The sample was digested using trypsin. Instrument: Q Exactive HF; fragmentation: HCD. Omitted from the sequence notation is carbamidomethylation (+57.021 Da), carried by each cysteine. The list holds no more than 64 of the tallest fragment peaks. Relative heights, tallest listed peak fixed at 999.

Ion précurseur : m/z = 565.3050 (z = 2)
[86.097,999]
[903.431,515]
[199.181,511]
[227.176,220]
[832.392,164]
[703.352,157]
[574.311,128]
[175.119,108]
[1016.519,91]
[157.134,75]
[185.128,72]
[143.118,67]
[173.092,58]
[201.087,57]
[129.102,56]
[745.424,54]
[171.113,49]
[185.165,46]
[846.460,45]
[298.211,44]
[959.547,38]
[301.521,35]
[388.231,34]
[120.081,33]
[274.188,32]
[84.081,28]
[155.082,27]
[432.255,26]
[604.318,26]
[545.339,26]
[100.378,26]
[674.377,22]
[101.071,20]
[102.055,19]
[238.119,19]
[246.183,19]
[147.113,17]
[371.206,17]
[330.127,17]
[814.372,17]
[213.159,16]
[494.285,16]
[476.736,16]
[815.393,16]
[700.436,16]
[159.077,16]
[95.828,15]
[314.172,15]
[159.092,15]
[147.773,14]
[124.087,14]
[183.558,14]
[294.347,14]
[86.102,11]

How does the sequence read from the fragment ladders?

Taking the precursor at m/z 565.3050 with its charge of 2+, we get a neutral mass of 1128.595 Da.

y series, C-terminal end first, starting from the mass of water plus a proton (19.018):
y1 175.119: +156.101 = R
y2 274.188: +99.069 = V
y3 388.231: +114.043 = N
y4 574.311: +186.080 = W
y5 703.352: +129.041 = E
y6 832.392: +129.040 = E
y7 903.431: +71.039 = A
y8 1016.519: +113.088 = L/I
The gap from the last y ion to the whole peptide (MH+) is 113.08, which corresponds to L/I

Starting from a proton (1.007), the b series reads from the N-terminus:
b2 227.176: +226.169 = a mass that would fit L/I + L/I
b3 298.211: +71.035 = A

The peptide ILAEEWNVR is the match, with a theoretical mass of 1128.593 Da. Caveat: nothing in these steps tells L from I.

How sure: 99%
Peaks accounted for: 86.097 (imm. L/I); 903.431 (y7); 199.181 (a2); 227.176 (b2); 832.392 (y6); 703.352 (y5); 574.311 (y4); 175.119 (y1); 1016.519 (y8); 157.134 (int(LA-CO)); 185.128 (int(LA)); 173.092 (int(AE-CO)); 201.087 (int(AE)); 298.211 (b3); 388.231 (y3); 274.188 (y2); 102.055 (imm. E); 371.206 (y3-NH3); 330.127 (int(AEE)); 314.172 (int(LAE)); 159.092 (imm. W)